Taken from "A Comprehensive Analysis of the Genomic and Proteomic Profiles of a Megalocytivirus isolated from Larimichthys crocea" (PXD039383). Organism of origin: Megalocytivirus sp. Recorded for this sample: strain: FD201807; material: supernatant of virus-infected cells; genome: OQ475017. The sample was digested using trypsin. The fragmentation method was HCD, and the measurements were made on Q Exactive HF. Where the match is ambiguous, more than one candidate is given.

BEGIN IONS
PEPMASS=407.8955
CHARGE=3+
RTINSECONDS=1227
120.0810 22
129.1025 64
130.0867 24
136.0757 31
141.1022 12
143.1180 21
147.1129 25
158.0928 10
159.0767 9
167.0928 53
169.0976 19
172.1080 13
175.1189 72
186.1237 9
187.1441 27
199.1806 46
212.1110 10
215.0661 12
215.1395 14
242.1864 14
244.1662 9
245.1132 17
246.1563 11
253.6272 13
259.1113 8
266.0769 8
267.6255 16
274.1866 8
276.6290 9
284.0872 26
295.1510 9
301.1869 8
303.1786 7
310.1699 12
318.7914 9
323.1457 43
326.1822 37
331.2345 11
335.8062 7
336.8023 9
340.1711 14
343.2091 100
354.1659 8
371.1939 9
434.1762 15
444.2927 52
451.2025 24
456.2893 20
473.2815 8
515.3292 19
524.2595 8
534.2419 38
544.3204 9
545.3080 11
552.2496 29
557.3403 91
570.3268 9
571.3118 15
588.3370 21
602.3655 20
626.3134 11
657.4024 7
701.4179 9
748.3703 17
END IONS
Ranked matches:
- [Carbamidomethyl]-HQQTITIPAR 45%
- H[Carbamidomethyl]QQTITIPAR 30%
Neutral mass: 1220.665 Da
Peak annotations under the best match: {"141.1022": "internal-PA-CO", "158.0928": "y1-NH3", "167.0928": "a1", "169.0976": "internal-PA", "172.1080": "y3(2+)", "175.1189": "y1", "187.1441": "internal-TI-CO", "215.1395": "internal-TI", "246.1563": "y2", "267.6255": "b4-H2O(2+)", "276.6290": "b4(2+)", "295.1510": "a2", "323.1457": "b2", "326.1822": "y3-NH3", "343.2091": "y3", "434.1762": "b3-NH3", "451.2025": "b3", "456.2893": "y4", "524.2595": "a4", "534.2419": "b4-H2O", "552.2496": "b4", "557.3403": "y5", "748.3703": "b6-H2O"}